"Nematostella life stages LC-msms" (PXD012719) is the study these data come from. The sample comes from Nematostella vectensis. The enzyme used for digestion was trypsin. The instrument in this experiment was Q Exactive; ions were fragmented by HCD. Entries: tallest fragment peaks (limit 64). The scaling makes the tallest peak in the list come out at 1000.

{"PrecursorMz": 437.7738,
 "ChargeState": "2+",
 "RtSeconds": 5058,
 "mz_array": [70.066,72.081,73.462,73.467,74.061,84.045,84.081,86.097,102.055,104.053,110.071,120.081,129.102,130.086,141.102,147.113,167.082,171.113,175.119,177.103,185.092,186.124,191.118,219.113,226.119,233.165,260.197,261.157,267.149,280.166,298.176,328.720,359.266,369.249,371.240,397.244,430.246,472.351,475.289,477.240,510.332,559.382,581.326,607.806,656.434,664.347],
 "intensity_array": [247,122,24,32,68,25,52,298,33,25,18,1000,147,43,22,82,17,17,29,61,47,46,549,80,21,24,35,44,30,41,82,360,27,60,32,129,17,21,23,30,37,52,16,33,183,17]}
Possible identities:
1) AFPSLVIK: firm, 99%
PTMs: none
Chemical formula: C43H71N9O10
Calculated monoisotopic mass: 873.5324 Da
Explained intensity: 83%
Explained peaks: 70.066 is imm(P) | 72.081 is imm(V) | 84.081 is imm(K-NH3) | 86.097 is imm(L/I) | 120.081 is imm(F) | 129.102 is y1-H2O | 130.086 is y1-NH3 | 147.113 is y1 | 167.082 is int(PS-H2O) | 185.092 is int(PS) | 191.118 is a2 | 219.113 is b2 | 260.197 is y2 | 280.166 is int(PSL-H2O) | 298.176 is int(PSL) | 328.720 is y6²⁺ | 359.266 is y3 | 397.244 is int(PSLV) | 472.351 is y4 | 510.332 is int(PSLVI) | 559.382 is y5 | 656.434 is y6